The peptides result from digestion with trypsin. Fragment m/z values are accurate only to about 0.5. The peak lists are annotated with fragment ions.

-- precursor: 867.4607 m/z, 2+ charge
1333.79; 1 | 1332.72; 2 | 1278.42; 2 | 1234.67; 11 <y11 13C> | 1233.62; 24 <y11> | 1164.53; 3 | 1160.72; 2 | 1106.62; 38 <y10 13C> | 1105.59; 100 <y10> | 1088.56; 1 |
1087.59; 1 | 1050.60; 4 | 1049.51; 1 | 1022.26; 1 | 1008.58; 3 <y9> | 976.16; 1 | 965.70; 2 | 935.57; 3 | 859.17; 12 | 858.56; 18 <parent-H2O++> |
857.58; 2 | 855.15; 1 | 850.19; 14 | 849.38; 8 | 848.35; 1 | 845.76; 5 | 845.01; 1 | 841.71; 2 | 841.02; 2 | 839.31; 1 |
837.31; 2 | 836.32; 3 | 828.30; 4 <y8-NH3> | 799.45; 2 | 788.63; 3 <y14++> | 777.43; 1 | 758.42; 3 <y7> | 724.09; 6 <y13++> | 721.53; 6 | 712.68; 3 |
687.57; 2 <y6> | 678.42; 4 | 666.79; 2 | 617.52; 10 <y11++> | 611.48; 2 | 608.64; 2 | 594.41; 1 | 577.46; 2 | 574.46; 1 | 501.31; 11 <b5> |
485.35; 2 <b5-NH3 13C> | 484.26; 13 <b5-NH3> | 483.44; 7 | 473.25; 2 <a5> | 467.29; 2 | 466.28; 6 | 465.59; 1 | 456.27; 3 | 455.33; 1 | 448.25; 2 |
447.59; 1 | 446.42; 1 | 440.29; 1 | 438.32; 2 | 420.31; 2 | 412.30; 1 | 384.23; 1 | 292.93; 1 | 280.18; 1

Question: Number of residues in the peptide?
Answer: The peptide has 16 residues.

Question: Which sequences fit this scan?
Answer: GTENVKPYSALQLTGR (confident, 99%)

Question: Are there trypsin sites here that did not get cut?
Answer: Zero.